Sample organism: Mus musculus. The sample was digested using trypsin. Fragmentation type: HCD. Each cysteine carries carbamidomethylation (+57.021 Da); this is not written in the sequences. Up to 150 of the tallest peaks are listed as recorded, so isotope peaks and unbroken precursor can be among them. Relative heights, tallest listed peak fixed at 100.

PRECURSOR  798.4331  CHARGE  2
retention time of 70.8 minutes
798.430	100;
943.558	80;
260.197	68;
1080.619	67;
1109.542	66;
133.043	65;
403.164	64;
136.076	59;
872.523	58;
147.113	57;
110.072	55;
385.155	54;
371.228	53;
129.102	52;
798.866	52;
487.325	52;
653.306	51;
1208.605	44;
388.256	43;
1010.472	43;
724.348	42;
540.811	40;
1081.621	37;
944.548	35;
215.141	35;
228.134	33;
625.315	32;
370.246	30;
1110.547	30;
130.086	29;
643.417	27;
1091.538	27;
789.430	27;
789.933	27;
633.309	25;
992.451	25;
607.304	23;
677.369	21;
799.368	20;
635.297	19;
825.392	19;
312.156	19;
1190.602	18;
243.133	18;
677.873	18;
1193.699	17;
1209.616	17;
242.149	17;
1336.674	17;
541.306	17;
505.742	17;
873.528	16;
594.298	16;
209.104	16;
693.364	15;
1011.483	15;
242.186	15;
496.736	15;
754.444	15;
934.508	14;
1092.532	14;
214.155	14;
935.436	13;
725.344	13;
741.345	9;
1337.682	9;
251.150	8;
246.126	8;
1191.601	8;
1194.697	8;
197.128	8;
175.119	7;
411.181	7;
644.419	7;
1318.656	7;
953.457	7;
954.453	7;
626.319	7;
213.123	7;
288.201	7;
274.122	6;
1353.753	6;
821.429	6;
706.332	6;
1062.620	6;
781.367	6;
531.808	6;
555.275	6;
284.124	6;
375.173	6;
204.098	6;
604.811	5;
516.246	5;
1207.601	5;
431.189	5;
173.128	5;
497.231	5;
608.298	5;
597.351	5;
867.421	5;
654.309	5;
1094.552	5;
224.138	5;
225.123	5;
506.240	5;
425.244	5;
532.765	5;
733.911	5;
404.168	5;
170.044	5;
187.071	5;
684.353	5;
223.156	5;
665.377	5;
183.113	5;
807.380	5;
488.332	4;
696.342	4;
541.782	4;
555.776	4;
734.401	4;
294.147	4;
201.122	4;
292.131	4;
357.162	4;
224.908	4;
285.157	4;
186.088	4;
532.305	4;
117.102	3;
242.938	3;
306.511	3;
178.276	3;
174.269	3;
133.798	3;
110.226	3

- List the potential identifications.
    ELCLHATQGVVQLK | 0.99

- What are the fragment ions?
  y_1 = 147.113; y_2 = 260.197; y_3 = 388.256; y_4 = 487.325; y_6 = 643.417; y_8 = 872.523; y_9 = 943.558; y_10 = 1080.619; y_10++ = 540.811; y_11 = 1193.699; y_11++ = 597.351; y_12++ = 677.369; y_13++ = 733.911; b_2 = 243.133; b_3 = 403.164; b_4 = 516.246; b_5 = 653.306; b_6 = 724.348; b_7 = 825.392; b_8 = 953.457; b_9 = 1010.472; b_9++ = 505.742; b_10 = 1109.542; b_10++ = 555.275; b_11 = 1208.605; b_11++ = 604.811; b_12 = 1336.674; y_1-H2O = 129.102; y_1-NH3 = 130.086; y_2-H2O = 242.186; y_3-H2O = 370.246; y_3-NH3 = 371.228; y_7-NH3 = 754.444; y_10-H2O = 1062.620; y_10-H2O++ = 531.808; b_2-H2O = 225.123; b_3-H2O = 385.155; b_5-H2O = 635.297; b_6-H2O = 706.332; b_7-H2O = 807.380; b_8-H2O = 935.436; b_9-H2O = 992.451; b_9-H2O++ = 496.736; b_9-NH3++ = 497.231; b_10-H2O = 1091.538; b_11-H2O = 1190.602; b_12-H2O = 1318.656; a_2 = 215.141; a_3 = 375.173; a_5 = 625.315; prec-H2O++ = 789.430; prec++ = 798.430; int QG = 186.088; int HA = 209.104; int QL-CO = 214.155; int LH-CO = 223.156; int VQ = 228.134; int QL = 242.149; int LC-CO = 246.126; int LH = 251.150; int LC = 274.122; int QGV = 285.157; int CLH = 411.181; immonium H = 110.072; immonium C(cam) = 133.043; b_3 isotope = 404.168; y_4 isotope = 488.332; b_9++ isotope = 506.240; y_10-H2O++ isotope = 532.305; b_10++ isotope = 555.776; a_5 isotope = 626.319; y_6 isotope = 644.419; b_5 isotope = 654.309; y_12++ isotope = 677.873; prec-H2O++ isotope = 789.933; y_8 isotope = 873.528; b_8 isotope = 954.453; b_9 isotope = 1011.483; y_10 isotope = 1081.621; b_10-H2O isotope = 1092.532; b_10 isotope = 1110.547; b_11-H2O isotope = 1191.601; y_11 isotope = 1194.697; b_11 isotope = 1209.616; b_12 isotope = 1337.682

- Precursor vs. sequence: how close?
  The deviation from the calculated m/z of 798.4323 is +1.0 ppm.

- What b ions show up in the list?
  b2, b3, b4, b5, b6, b7, b8, b9, b10, b11 and b12.

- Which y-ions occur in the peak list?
  y1, y2, y3, y4, y6, y8, y9, y10, y11, y12 and y13.

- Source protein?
  Polypeptide N-acetylgalactosaminyltransferase 3 (Galnt3, P70419), residues 559 to 572.